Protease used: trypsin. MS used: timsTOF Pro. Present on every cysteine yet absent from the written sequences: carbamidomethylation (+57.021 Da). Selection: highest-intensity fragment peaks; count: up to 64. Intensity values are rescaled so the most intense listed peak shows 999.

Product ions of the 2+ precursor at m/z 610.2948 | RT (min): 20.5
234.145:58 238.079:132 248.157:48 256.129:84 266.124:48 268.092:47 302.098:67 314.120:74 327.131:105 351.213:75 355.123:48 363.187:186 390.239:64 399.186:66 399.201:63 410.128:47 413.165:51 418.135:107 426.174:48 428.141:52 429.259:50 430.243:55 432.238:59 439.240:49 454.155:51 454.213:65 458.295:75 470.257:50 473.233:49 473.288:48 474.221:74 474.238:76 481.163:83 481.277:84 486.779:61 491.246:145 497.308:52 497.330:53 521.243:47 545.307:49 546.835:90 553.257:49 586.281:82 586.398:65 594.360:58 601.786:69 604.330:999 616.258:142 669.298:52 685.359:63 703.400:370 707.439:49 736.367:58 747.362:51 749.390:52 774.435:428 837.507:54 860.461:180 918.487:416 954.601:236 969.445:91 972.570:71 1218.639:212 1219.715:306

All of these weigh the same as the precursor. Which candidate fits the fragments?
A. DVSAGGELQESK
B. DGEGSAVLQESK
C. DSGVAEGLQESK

B, namely DGEGSAVLQESK. Count the b and y ions that match: 5 for A, 9 for B and 5 for C.

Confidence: 0.99
Annotated peaks:
234.145  y_2
302.098  b_3
363.187  y_3
428.141  b_5-H2O
473.233  y_4-H2O
474.221  y_4-NH3
491.246  y_4
601.786  p-NH3²⁺
604.330  y_5
616.258  b_7
703.400  y_6
774.435  y_7
918.487  y_9